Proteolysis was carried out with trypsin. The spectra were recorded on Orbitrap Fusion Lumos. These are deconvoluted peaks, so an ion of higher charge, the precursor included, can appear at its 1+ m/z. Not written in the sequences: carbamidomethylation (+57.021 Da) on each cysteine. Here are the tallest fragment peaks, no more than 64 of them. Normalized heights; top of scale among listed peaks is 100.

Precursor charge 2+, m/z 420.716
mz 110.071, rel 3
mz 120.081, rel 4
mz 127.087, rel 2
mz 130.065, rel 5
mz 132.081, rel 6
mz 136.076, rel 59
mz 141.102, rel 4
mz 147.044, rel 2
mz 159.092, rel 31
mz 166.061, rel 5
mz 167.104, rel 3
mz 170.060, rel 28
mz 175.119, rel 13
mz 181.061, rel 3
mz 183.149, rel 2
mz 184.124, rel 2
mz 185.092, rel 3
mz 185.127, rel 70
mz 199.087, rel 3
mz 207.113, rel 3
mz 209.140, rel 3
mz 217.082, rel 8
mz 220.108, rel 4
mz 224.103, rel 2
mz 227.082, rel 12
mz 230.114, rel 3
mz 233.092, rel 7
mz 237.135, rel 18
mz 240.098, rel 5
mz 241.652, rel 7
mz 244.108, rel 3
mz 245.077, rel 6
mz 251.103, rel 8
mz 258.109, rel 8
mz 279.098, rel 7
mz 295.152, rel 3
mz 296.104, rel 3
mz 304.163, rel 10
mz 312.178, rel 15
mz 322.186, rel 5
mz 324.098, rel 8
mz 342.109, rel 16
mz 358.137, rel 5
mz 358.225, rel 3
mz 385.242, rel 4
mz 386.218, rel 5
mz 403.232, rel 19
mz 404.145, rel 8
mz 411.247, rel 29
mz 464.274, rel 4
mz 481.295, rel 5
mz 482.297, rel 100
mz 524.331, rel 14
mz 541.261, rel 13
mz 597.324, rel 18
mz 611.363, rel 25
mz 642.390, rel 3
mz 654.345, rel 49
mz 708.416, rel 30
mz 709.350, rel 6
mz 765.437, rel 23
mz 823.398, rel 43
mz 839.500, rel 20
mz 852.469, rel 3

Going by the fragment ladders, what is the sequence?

The precursor, m/z 420.716 with charge state 2+, has neutral mass 839.417 Da.

y ions, from the C-terminus, starting at water plus a proton (19.018):
y1 185.127: +166.109 = R(+10.01)
y3 385.242: +200.115 = a gap consistent with L/I + S, or T + V
y4 482.297: +97.055 = P
y5 597.324: +115.027 = D
y6 654.345: +57.021 = G
What is left from the last y ion to MH+: 186.08 = W

Putting the steps together: WGDP<gap 200.115>R(+10). This is not a full sequence.

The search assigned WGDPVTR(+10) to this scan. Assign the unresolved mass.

200.115 = VT (calculated 200.116)
Calculated mass 839.417 Da; observed 839.417 Da.

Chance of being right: 99%
Fragment matches: 159.092 is imm. W, 185.127 is y1, 241.652 is y4++, 244.108 is b2, 385.242 is y3, 482.297 is y4, 597.324 is y5, 654.345 is y6